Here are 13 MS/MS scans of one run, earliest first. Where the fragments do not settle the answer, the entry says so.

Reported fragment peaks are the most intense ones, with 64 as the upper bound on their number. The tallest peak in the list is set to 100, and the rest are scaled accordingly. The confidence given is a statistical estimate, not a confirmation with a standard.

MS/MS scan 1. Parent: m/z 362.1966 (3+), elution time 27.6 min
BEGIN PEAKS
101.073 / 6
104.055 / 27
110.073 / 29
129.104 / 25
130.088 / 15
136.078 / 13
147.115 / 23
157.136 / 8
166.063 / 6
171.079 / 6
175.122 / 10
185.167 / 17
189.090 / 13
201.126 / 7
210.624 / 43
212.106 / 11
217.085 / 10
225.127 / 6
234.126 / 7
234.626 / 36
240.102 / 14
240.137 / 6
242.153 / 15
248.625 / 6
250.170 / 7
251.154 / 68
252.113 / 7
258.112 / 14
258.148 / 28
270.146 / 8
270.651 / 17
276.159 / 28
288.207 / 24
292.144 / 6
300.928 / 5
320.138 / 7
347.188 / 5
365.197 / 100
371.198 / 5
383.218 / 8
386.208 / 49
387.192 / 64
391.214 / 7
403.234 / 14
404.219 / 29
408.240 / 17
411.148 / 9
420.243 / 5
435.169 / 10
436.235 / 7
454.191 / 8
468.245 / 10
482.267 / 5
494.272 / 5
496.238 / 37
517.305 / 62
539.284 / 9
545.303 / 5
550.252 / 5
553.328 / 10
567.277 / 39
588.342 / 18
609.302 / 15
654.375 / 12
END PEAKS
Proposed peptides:
* IHNMAIQEK with an M+1 precursor | almost certain
Explained intensity: 65% | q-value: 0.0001
Fragment matches: 147.115 -> y1, 276.159 -> y2, 404.219 -> y3, 517.305 -> y4, 588.342 -> y5, 251.154 -> b2, 365.197 -> b3, 496.238 -> b4, 248.625 -> b4 2+, 567.277 -> b5, 129.104 -> y1-H2O, 130.088 -> y1-NH3, 258.148 -> y2-H2O, 386.208 -> y3-H2O, 387.192 -> y3-NH3, 347.188 -> b3-H2O, 550.252 -> b5-NH3, 468.245 -> a4, 539.284 -> a5, 240.102 -> internal QE-H2O, 242.153 -> internal IQ, 252.113 -> internal HN, 258.112 -> internal QE, 371.198 -> internal IQE, 454.191 -> internal HNMA, 101.073 -> immonium Q, 104.055 -> immonium M, 110.073 -> immonium H

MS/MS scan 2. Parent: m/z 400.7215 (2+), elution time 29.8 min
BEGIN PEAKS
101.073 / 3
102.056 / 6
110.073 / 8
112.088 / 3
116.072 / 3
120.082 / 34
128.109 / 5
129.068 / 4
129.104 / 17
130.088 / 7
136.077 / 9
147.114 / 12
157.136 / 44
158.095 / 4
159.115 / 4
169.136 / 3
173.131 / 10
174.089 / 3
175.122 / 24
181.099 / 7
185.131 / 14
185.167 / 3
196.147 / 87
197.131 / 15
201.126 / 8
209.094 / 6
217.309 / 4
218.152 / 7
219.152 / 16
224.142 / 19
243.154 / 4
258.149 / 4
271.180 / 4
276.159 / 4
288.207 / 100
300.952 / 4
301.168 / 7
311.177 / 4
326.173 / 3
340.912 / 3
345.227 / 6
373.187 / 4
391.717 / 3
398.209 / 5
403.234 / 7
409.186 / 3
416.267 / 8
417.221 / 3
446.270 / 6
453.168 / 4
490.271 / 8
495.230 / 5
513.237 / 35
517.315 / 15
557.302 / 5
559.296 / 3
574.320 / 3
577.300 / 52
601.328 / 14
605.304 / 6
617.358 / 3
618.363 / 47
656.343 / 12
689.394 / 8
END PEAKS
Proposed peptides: unassigned

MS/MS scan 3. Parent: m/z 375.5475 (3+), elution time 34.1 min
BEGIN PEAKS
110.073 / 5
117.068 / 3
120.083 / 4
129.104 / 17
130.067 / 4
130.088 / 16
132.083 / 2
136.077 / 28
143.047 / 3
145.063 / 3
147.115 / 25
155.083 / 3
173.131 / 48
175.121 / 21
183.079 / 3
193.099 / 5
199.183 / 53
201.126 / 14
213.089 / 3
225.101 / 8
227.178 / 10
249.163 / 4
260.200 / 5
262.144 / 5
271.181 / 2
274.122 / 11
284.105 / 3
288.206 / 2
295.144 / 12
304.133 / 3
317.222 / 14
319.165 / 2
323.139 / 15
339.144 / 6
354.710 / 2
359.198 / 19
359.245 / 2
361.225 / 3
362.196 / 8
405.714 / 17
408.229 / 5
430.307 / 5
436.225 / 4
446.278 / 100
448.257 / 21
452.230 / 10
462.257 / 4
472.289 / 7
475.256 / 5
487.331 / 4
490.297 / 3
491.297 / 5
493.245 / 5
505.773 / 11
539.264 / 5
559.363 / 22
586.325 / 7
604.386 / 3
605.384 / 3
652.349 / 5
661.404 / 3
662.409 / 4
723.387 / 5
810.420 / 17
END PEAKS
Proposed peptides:
* ISISHNLPDK with an M+1 precursor | almost certain
Explained intensity: 35% | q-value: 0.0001
Fragment matches: 147.115 -> y1, 262.144 -> y2, 359.198 -> y3, 586.325 -> y5, 723.387 -> y6, 362.196 -> y6 2+, 810.420 -> y7, 405.714 -> y7 2+, 462.257 -> y8 2+, 505.773 -> y9 2+, 201.126 -> b2, 652.349 -> b6, 129.104 -> y1-H2O, 130.088 -> y1-NH3, 173.131 -> a2, 339.144 -> internal SHN, 452.230 -> internal ISHN, 110.073 -> immonium H

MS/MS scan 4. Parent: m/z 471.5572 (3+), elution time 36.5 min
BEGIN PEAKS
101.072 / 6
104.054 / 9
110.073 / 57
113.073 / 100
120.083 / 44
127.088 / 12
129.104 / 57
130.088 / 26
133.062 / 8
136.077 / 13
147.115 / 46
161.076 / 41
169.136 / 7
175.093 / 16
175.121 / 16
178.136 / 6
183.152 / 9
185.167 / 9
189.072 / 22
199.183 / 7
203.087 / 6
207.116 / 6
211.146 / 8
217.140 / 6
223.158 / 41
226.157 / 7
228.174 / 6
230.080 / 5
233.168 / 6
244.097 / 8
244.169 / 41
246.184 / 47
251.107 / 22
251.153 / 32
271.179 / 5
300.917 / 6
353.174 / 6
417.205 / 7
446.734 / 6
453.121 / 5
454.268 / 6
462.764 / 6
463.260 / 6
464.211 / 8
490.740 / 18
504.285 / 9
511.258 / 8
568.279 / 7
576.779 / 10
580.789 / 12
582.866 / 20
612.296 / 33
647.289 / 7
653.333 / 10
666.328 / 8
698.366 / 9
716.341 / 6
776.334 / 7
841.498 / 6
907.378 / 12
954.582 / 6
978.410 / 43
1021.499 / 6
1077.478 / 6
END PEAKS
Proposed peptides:
* GMAMEYRPDDVK with an M+1 precursor | almost certain
Explained intensity: 31% | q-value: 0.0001
Fragment matches: 147.115 -> y1, 246.184 -> y2, 446.734 -> y7 2+, 1021.499 -> y8, 511.258 -> y8 2+, 576.779 -> y9 2+, 612.296 -> y10 2+, 189.072 -> b2, 129.104 -> y1-H2O, 130.088 -> y1-NH3, 228.174 -> y2-H2O, 161.076 -> a2, 104.054 -> immonium M, 136.077 -> immonium Y

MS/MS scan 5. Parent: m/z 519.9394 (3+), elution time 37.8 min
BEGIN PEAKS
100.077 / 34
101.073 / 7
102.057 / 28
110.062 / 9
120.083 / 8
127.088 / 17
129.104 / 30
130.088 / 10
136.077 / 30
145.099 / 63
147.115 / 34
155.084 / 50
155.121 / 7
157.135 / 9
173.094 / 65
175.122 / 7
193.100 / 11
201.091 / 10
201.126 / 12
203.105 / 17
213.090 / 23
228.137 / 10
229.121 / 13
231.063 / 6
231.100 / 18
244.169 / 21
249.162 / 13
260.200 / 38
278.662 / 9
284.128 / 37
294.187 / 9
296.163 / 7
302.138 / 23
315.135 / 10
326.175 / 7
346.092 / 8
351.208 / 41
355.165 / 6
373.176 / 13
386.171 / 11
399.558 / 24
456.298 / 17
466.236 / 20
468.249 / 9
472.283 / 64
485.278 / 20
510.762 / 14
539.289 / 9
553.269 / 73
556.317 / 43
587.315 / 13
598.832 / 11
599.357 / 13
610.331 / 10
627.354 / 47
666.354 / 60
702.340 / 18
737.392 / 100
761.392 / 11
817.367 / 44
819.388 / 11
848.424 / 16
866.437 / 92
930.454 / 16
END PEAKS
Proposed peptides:
* KIDQAALDDDPDLK with an M+1 precursor | almost certain
Explained intensity: 31% | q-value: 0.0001
Fragment matches: 147.115 -> y1, 260.200 -> y2, 472.283 -> y4, 587.315 -> y5, 702.340 -> y6, 817.367 -> y7, 930.454 -> y8, 485.278 -> b4, 556.317 -> b5, 278.662 -> b5 2+, 627.354 -> b6, 129.104 -> y1-H2O, 130.088 -> y1-NH3, 468.249 -> b4-NH3, 539.289 -> b5-NH3, 610.331 -> b6-NH3, 599.357 -> a6, 315.135 -> internal DQA, 326.175 -> internal PDL, 346.092 -> internal DDD, 386.171 -> internal DQAA, 101.073 -> immonium Q

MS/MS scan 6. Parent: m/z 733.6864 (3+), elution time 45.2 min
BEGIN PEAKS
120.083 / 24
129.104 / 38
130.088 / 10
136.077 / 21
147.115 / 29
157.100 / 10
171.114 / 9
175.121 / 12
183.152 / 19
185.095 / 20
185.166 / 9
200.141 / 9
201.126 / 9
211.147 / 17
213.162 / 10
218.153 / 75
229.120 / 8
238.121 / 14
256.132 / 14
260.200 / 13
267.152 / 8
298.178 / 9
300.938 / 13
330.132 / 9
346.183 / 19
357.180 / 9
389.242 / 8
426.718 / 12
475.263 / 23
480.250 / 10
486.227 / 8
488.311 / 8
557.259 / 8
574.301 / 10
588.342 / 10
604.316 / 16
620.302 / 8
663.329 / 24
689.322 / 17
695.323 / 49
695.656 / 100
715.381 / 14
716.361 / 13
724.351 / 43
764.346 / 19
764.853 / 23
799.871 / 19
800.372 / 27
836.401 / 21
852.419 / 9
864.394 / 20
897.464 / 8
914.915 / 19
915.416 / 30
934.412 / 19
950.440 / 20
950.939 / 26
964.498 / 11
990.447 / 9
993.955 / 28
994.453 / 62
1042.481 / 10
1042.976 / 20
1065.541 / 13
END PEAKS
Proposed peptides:
* IPSATEAGMTAAEDTRDFDAK with an M+2 precursor | almost certain
Explained intensity: 65% | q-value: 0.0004
Fragment matches: 147.115 -> y1, 218.153 -> y2, 480.250 -> y4, 852.419 -> y7, 426.718 -> y7 2+, 764.346 -> y14 2+, 799.871 -> y15 2+, 864.394 -> y16 2+, 914.915 -> y17 2+, 950.440 -> y18 2+, 993.955 -> y19 2+, 1042.481 -> y20 2+, 695.323 -> y20 3+, 211.147 -> b2, 298.178 -> b3, 990.447 -> b19 2+, 129.104 -> y1-H2O, 130.088 -> y1-NH3, 200.141 -> y2-H2O, 201.126 -> y2-NH3, 183.152 -> a2, 238.121 -> internal PSA-H2O, 256.132 -> internal PSA, 357.180 -> internal PSAT, 486.227 -> internal PSATE, 120.083 -> immonium F, 695.656 -> y20 3+ isotope, 764.853 -> y14 2+ isotope, 800.372 -> y15 2+ isotope, 915.416 -> y17 2+ isotope, 950.939 -> y18 2+ isotope, 994.453 -> y19 2+ isotope, 1042.976 -> y20 2+ isotope

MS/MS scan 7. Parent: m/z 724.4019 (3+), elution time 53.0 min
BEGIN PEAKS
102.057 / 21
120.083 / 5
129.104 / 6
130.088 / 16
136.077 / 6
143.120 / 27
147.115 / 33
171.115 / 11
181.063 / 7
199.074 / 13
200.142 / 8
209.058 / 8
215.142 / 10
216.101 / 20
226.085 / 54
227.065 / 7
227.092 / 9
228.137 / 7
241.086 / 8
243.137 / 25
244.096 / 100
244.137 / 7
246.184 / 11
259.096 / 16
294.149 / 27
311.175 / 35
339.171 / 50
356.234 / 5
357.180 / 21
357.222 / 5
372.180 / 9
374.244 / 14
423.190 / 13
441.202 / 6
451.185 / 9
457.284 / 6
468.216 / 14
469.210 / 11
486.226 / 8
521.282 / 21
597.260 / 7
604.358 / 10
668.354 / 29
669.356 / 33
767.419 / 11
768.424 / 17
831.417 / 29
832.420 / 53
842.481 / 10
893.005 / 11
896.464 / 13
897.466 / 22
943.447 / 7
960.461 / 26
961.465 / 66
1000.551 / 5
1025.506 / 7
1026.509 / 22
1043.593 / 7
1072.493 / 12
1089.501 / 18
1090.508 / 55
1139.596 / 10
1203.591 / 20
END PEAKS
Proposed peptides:
* GISQTGEILDLGAEQEIIRK with an M+1 precursor | about even
Fragment matches: 147.115 -> y1, 1043.593 -> y9, 842.481 -> y15 2+, 893.005 -> y16 2+, 1000.551 -> y18 2+, 171.115 -> b2, 129.104 -> y1-H2O, 130.088 -> y1-NH3, 200.142 -> y3-NH3 2+, 143.120 -> a2, 102.057 -> immonium E

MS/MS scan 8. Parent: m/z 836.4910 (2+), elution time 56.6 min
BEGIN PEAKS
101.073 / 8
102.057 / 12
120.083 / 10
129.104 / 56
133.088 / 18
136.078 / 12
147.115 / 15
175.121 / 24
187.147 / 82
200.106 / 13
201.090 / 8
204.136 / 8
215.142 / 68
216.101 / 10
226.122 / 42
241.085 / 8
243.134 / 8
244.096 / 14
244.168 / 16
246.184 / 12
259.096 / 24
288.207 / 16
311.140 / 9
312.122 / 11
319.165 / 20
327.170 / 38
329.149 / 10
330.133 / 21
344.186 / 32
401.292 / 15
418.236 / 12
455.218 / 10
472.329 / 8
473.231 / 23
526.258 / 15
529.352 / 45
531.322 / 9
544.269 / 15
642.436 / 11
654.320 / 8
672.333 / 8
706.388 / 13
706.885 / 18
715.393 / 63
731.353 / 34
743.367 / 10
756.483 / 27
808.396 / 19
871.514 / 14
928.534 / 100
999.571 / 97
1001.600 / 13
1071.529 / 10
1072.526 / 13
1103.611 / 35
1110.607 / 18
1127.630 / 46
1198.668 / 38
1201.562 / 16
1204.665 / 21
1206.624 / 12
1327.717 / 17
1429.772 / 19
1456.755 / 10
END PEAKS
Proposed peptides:
* KIPQTPEEIFEIVK with an M+1 precursor | about even
Fragment matches: 147.115 -> y1, 246.184 -> y2, 1103.611 -> y9, 1204.665 -> y10, 1429.772 -> y12, 715.393 -> y12 2+, 129.104 -> y1-H2O, 706.388 -> y12-H2O 2+, 706.885 -> y12-NH3 2+, 101.073 -> immonium Q, 102.057 -> immonium E, 120.083 -> immonium F

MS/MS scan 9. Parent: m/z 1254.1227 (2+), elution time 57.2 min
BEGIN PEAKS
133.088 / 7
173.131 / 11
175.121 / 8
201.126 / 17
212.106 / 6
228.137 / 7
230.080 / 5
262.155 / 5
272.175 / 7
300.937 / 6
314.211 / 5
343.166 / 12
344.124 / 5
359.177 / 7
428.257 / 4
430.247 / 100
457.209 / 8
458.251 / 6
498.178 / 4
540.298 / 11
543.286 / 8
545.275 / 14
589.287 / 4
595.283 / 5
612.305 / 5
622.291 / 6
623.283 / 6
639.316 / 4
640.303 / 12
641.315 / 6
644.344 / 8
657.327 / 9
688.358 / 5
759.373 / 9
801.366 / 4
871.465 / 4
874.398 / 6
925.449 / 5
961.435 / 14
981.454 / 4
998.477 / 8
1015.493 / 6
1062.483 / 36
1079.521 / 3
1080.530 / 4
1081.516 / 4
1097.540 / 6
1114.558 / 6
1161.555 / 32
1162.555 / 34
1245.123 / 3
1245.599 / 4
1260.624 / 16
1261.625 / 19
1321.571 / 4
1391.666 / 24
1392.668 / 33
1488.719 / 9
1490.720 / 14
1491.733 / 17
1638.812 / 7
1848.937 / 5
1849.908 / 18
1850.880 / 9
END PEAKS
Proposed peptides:
* TVLNDNPNFVMVVTSDDVDPASR with an M+2 precursor | almost certain
Explained intensity: 74% | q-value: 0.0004
Fragment matches: 175.121 -> y1, 262.155 -> y2, 430.247 -> y4, 545.275 -> y5, 644.344 -> y6, 759.373 -> y7, 874.398 -> y8, 961.435 -> y9, 1062.483 -> y10, 1161.555 -> y11, 1260.624 -> y12, 1391.666 -> y13, 201.126 -> b2, 314.211 -> b3, 428.257 -> b4, 543.286 -> b5, 657.327 -> b6, 1015.493 -> b9, 1114.558 -> b10, 1245.599 -> b11, 639.316 -> b6-H2O, 640.303 -> b6-NH3, 998.477 -> b9-NH3, 1097.540 -> b10-NH3, 173.131 -> a2, 212.106 -> internal NP, 228.137 -> internal LN, 230.080 -> internal ND, 343.166 -> internal LND, 344.124 -> internal NDN, 359.177 -> internal PNF, 457.209 -> internal LNDN, 589.287 -> internal PNFVM, 688.358 -> internal PNFVMV, 1162.555 -> y11 isotope, 1261.625 -> y12 isotope, 1392.668 -> y13 isotope

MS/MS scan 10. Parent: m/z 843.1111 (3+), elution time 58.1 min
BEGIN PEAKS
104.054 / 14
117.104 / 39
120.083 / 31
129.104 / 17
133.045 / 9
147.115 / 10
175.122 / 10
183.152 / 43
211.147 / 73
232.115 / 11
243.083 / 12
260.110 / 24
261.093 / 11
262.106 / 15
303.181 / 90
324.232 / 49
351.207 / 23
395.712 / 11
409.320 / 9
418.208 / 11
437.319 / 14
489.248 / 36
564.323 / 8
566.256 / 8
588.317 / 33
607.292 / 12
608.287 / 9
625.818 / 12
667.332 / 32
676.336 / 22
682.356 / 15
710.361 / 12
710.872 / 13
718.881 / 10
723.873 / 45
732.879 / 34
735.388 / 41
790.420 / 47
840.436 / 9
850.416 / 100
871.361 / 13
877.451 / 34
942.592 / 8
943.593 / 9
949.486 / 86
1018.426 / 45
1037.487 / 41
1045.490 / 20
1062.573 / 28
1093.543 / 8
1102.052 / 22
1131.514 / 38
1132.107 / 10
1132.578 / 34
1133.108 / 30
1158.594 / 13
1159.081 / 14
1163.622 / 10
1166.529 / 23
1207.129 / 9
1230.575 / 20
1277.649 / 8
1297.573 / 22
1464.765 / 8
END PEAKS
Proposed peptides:
* IPIISSVGHETDNTLVDFVADQR with an M+1 precursor | almost certain
Explained intensity: 52% | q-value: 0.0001
Fragment matches: 175.122 -> y1, 303.181 -> y2, 418.208 -> y3, 489.248 -> y4, 588.317 -> y5, 735.388 -> y6, 850.416 -> y7, 949.486 -> y8, 1062.573 -> y9, 1163.622 -> y10, 1102.052 -> y20 2+, 1158.594 -> y21 2+, 1207.129 -> y22 2+, 211.147 -> b2, 324.232 -> b3, 437.319 -> b4, 682.356 -> b13 2+, 1464.765 -> b14, 732.879 -> b14 2+, 1093.543 -> y20-NH3 2+, 723.873 -> b14-H2O 2+, 183.152 -> a2, 409.320 -> a4, 120.083 -> immonium F

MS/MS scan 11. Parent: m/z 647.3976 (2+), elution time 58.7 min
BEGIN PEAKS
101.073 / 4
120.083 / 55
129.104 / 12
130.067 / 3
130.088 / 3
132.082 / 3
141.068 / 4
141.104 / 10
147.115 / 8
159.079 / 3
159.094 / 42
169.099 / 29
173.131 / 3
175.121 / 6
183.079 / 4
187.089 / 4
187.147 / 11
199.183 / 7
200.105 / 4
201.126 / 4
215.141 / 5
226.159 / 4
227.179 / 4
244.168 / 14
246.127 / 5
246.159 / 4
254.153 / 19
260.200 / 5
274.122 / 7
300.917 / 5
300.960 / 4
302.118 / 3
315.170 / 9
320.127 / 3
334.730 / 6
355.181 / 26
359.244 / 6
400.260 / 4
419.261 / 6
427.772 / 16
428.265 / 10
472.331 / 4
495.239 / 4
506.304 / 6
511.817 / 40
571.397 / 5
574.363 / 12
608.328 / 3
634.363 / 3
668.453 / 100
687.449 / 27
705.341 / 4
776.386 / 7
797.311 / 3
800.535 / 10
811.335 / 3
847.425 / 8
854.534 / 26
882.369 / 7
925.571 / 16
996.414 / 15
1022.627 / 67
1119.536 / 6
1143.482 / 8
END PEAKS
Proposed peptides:
* GTIPAWPVIIAR | almost certain
Explained intensity: 62% | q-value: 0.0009
Fragment matches: 175.121 -> y1, 246.159 -> y2, 359.244 -> y3, 472.331 -> y4, 571.397 -> y5, 668.453 -> y6, 334.730 -> y6 2+, 854.534 -> y7, 427.772 -> y7 2+, 925.571 -> y8, 1022.627 -> y9, 511.817 -> y9 2+, 159.079 -> b2, 419.261 -> y7-NH3 2+, 141.068 -> b2-H2O, 254.153 -> b3-H2O, 608.328 -> b6-H2O, 244.168 -> a3, 141.104 -> internal PA-CO, 169.099 -> internal PA, 187.147 -> internal TI-CO, 199.183 -> internal II-CO, 215.141 -> internal TI, 227.179 -> internal II, 355.181 -> internal PAW, 159.094 -> immonium W

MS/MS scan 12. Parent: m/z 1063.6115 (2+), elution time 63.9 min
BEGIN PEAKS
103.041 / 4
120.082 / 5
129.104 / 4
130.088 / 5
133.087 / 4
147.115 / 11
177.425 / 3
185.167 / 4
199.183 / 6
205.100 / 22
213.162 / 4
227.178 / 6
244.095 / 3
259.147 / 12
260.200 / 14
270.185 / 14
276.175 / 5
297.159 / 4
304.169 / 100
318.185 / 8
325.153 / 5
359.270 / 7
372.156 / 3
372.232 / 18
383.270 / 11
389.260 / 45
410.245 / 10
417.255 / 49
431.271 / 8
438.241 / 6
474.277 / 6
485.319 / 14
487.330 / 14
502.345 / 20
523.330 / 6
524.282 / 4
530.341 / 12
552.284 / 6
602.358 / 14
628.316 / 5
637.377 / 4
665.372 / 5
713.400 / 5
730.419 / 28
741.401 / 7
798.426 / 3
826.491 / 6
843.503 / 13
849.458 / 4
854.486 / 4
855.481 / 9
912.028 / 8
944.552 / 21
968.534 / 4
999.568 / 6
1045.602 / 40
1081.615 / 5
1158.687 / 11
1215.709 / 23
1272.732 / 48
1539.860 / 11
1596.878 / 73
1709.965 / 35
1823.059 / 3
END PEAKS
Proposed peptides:
* FGVILGN(-nh3)GIGGLTTIQDQVIK | more likely than not
Fragment matches: 147.115 -> y1, 260.200 -> y2, 359.270 -> y3, 487.330 -> y4, 602.358 -> y5, 730.419 -> y6, 843.503 -> y7, 944.552 -> y8, 1045.602 -> y9, 1158.687 -> y10, 1215.709 -> y11, 1272.732 -> y12, 1539.860 -> y15, 1596.878 -> y16, 1709.965 -> y17, 855.481 -> y17 2+, 1823.059 -> y18, 912.028 -> y18 2+, 205.100 -> b2, 304.169 -> b3, 417.255 -> b4, 530.341 -> b5, 741.401 -> b8, 854.486 -> b9, 968.534 -> b11, 1081.615 -> b12, 129.104 -> y1-H2O, 130.088 -> y1-NH3, 276.175 -> a3, 389.260 -> a4, 502.345 -> a5, 826.491 -> a9, 185.167 -> internal VI-CO, 199.183 -> internal IL-CO, 213.162 -> internal VI, 227.178 -> internal IL, 244.095 -> internal QD, 270.185 -> internal GVI, 325.153 -> internal LGN(-nh3)G, 372.156 -> internal QDQ, 383.270 -> internal GVIL, 120.082 -> immonium F

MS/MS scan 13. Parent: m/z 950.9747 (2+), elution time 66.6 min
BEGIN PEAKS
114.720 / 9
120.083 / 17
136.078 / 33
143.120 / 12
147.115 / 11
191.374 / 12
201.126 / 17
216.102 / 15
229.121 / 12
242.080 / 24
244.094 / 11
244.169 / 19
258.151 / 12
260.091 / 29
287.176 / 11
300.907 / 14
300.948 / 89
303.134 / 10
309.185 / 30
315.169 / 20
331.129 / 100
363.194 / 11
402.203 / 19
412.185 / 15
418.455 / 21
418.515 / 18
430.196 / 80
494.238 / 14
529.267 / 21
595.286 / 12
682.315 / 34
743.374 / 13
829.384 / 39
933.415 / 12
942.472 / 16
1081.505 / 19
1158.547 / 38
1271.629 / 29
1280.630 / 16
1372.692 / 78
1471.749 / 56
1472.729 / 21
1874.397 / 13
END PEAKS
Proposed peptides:
* N(deam)SGAVVTLDTLFSTMSEK | almost certain
Explained intensity: 66% | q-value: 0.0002
Fragment matches: 147.115 -> y1, 363.194 -> y3, 494.238 -> y4, 595.286 -> y5, 682.315 -> y6, 829.384 -> y7, 942.472 -> y8, 1158.547 -> y10, 1271.629 -> y11, 1372.692 -> y12, 1471.749 -> y13, 260.091 -> b3, 331.129 -> b4, 430.196 -> b5, 529.267 -> b6, 258.151 -> y2-H2O, 242.080 -> b3-H2O, 412.185 -> b5-H2O, 303.134 -> a4, 402.203 -> a5, 201.126 -> internal VT, 216.102 -> internal SGA, 229.121 -> internal LD, 315.169 -> internal SGAV, 120.083 -> immonium F

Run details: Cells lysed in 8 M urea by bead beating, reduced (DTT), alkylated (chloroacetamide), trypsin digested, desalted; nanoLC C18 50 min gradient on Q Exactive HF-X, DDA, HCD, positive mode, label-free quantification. Recorded for this sample: material: bacterial cells; medium: meat simulation medium; time: exponential growth phase. Protein cleavage by trypsin. Note that the data were acquired on Q Exactive HF-X with HCD fragmentation.